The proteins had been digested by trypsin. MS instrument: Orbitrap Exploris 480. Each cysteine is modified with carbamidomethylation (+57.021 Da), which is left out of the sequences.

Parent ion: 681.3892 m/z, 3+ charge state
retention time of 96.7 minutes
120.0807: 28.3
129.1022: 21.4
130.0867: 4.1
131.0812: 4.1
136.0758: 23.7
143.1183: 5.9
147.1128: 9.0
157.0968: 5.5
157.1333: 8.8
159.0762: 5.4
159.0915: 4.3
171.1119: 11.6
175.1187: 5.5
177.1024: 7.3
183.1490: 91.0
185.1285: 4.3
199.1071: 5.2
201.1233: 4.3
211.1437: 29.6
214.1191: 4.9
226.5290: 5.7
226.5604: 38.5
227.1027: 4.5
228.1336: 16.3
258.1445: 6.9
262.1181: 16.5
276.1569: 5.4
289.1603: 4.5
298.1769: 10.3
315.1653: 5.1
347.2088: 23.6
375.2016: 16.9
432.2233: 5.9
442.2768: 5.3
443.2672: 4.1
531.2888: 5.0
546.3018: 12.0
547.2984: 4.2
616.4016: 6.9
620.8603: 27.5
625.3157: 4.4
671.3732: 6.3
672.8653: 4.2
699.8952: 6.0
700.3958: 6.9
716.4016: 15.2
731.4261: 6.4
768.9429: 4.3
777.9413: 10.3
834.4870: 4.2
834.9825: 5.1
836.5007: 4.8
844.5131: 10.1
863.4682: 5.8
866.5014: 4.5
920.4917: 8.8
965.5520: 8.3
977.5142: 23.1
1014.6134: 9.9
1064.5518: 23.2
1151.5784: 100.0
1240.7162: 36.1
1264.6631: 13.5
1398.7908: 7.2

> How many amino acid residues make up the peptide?
Peptide length = 20 residues.

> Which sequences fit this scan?
IGGFLGVGTPEGIIDKIVEK, probability 99%

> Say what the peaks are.
y11 at 1240.7162; imm. F at 120.0807; y11++ at 620.8603; a4 at 347.2088; y1-H2O at 129.1022; b4 at 375.2016; internal GGF at 262.1181; b3 at 228.1336; b2 at 171.1119; b16++ at 777.9413; y7 at 844.5131; y9 at 1014.6134; y1 at 147.1128; y13 at 1398.7908; y2-H2O at 258.1445; y5 at 616.4016; y13++ isotope at 700.3958; y6 at 731.4261; y12++ at 671.3732; y13++ at 699.8952; a2 at 143.1183; y2 at 276.1569; b17++ isotope at 834.9825; internal GVGT at 315.1653; internal GVG at 214.1191; internal PEGIID at 625.3157; y15-H2O++ at 768.9429; b17++ at 834.4870; y1-NH3 at 130.0867

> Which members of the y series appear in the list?
y1, y2, y5, y6, y7, y9, y11, y12 and y13.

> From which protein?
3-oxoacid CoA-transferase, A subunit (Ferpe_0536, H9UAY1), residues 21 to 40.